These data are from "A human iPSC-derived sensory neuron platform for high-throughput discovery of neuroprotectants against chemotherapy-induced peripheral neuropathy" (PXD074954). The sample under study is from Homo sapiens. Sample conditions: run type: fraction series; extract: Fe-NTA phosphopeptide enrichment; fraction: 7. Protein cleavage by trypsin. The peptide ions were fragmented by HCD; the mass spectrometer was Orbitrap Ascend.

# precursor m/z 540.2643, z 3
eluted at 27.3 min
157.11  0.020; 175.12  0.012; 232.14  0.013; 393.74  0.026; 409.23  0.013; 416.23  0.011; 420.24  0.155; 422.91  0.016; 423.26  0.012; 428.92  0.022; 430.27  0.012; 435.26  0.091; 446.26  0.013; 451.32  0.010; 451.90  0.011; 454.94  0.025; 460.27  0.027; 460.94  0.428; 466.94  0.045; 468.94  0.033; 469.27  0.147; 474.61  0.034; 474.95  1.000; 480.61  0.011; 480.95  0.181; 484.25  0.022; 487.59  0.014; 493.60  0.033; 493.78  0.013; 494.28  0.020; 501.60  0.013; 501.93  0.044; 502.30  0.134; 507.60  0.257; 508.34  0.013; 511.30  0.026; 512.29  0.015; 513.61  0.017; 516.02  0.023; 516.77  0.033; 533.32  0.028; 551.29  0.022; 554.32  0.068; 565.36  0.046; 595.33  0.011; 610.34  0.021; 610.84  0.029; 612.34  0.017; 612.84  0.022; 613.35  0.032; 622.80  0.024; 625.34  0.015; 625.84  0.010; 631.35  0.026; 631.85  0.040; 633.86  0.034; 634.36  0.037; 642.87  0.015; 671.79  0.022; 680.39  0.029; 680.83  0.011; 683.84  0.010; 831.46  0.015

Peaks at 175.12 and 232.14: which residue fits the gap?
Observed 57.02, residue mass 57.02, matched to glycine (G).

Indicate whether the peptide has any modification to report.
Yes - a TMTpro tag on the N-terminus, phosphorylation on T5 and phosphorylation on S7.

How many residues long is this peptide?
Residues: 10.

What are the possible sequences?
(tmtpro)-DIPRT(ph)PS(ph)RGR 99%

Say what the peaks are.
157.11 y1-H2O; 175.12 y1; 232.14 y2; 393.74 b4²⁺; 420.24 b1; 435.26 b5-H3PO4²⁺; 484.25 b5²⁺; 507.60 prec-H3PO4³⁺; 533.32 b2; 551.29 y9-H3PO4²⁺; 554.32 y5-H3PO4